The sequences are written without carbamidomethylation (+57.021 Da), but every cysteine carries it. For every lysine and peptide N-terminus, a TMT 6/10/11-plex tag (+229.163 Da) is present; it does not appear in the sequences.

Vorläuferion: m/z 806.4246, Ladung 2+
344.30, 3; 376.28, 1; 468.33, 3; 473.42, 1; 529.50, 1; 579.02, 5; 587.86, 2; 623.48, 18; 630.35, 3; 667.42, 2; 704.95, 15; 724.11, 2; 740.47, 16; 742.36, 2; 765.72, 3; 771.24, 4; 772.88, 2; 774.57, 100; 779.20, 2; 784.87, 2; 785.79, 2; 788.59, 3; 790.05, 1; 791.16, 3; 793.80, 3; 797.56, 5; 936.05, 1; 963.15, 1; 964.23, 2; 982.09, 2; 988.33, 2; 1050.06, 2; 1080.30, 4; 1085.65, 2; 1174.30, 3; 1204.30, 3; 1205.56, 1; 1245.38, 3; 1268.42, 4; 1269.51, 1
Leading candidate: NPFYSLEM[+15.9949]PIR (medium)
Matched peaks: 774.57: y_6, 1080.30: b_7, 1268.42: y_10, 1269.51: y_10 13C

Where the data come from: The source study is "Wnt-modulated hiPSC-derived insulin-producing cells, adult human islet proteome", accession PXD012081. The sample was taken from Homo sapiens. Cells and islets lysed, FASP digestion, TMT 11-plex labelling, offline basic pH reversed-phase fractionation into 12 fractions; nanoLC (Accucore C18, 2.5 h gradient) on Orbitrap Fusion with multi-notch SPS-MS3 quantification. Sample details: run type: fraction series; material: hiPSC-derived pancreatic endocrine cells and adult pancreatic islets (mixed in TMT pool); extract: basic pH reversed-phase peptide fraction. Protein digestion was performed with trypsin. Instrument = Orbitrap Fusion; fragmentation = CID. Fragment tolerance: 0.5 m/z.